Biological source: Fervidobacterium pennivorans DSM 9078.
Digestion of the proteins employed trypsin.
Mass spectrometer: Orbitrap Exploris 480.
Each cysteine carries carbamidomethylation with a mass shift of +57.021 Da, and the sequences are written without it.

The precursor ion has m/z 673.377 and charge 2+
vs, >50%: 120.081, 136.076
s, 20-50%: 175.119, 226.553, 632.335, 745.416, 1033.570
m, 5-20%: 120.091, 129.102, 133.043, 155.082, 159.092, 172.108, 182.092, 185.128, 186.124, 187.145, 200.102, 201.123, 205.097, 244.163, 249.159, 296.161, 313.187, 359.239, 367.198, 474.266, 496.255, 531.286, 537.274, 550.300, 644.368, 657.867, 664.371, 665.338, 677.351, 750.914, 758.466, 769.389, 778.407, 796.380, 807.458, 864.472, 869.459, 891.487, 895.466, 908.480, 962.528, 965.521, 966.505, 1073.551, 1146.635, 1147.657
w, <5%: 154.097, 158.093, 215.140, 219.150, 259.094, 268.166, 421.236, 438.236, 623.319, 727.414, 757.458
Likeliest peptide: QAIAALIDRDFI
Est. probability: 50%
Next best: QALAALIDRDFI (prob. 50%)
These differ only by I and L, which have the same mass.
Measured neutral mass: 1344.739 Da
Peak assignments (best match):
- imm. F, 120.081
- a2, 172.108
- b2-H2O, 182.092
- b2, 200.102
- b3-NH3, 296.161
- b3, 313.187
- b4-NH3, 367.198
- b5-NH3, 438.236
- y4, 550.300
- prec-H2O++, 664.371
- y5, 665.338
- y6, 778.407
- y7, 891.487
- y8, 962.528
- y9, 1033.570
- y10, 1146.635